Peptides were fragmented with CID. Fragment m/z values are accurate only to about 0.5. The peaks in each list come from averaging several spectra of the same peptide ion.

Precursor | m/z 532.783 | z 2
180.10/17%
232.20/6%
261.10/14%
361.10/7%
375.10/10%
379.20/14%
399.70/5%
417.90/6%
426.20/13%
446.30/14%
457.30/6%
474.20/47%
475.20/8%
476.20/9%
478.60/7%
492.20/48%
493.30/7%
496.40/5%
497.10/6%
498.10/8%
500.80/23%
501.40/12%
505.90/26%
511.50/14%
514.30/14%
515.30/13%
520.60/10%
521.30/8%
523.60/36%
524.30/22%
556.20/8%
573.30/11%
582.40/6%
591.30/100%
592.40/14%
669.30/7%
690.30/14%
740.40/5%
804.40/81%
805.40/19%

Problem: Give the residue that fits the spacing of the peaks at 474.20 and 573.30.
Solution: The gap is 99.10, which matches valine (V), residue mass 99.07.

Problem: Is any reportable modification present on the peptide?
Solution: Yes, the peptide has oxidation on M2 and oxidation on M7.

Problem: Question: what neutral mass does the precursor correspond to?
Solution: 1063.551 Da, from (m/z − 1.00728) × 2.

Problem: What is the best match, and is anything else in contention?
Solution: IM(ox)NVVIM(ox)GR
Assignment confidence: 0.99

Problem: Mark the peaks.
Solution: 232.20: y2+; 261.10: b2+; 361.10: y3-H2O+; 375.10: b3+; 379.20: y3+; 457.30: b4-NH3+; 474.20: b4+; 476.20: y8++; 492.20: y4+; 493.30: y4+ isotope; 523.60: parent-H2O++; 556.20: b5-NH3+; 573.30: b5+; 591.30: y5+; 592.40: y5+ isotope; 669.30: b6-NH3+; 690.30: y6+; 804.40: y7+; 805.40: y7+ isotope

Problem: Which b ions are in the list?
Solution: b2, b3, b4 and b5.

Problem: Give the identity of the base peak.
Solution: m/z 591.30 is labelled y5+, which refers to the last 5 residues (VIMGR), charge 1+.

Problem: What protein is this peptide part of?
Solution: Dihydrofolate reductase (dfr1, P36591), residues 284 to 292.